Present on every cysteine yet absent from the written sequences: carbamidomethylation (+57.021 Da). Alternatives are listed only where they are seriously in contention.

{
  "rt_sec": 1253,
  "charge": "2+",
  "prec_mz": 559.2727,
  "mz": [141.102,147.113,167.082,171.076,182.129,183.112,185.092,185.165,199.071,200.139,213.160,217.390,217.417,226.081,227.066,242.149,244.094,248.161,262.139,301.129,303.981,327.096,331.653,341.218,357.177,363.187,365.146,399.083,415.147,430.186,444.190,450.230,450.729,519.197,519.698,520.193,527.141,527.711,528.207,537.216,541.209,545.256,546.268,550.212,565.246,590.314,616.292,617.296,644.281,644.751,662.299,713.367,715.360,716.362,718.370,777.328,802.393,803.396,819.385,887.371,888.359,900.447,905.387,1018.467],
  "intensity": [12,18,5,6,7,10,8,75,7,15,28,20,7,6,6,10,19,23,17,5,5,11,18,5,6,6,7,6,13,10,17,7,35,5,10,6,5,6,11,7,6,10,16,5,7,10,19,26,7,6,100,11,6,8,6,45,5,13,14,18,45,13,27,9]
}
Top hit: VLQDPSDDTK
Chance of being right: 99%
Not ruled out: none
Elemental formula: C46H76N12O20 | Monoisotopic mass: 1116.5299 Da | Matched intensity: 54% | Bond coverage: 8 of 9 | Protein match: Plectin (PLEC, A0A3Q1MRS3) | Protein positions: 3007-3016 | Taxon: Bos taurus | Measured neutral mass: 1116.531 Da
Fragment ions: 147.113 -> y1, 167.082 -> PS-H2O internal, 185.092 -> PS internal, 185.165 -> a2, 213.160 -> b2, 242.149 -> LQ internal, 244.094 -> QD internal, 248.161 -> y2, 331.653 -> y6++, 341.218 -> b3, 357.177 -> LQD internal, 363.187 -> y3, 415.147 -> DPSD internal, 444.190 -> y8-H2O++, 565.246 -> y5, 662.299 -> y6, 777.328 -> y7, 887.371 -> y8-H2O, 888.359 -> y8-NH3, 905.387 -> y8, 1018.467 -> y9
Probable co-eluting peptide: ESPSVAGPEDK [z=2] - 262.139 -> y2, 545.256 -> y5, 616.292 -> y6, 715.360 -> y7, 802.393 -> y8

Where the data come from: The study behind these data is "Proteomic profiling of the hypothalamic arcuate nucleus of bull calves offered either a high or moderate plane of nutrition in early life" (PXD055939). This one is from Bos taurus. Sample conditions: material: hypothalamic arcuate nucleus. Cleaved with trypsin. Acquisition: HCD on Q Exactive HF.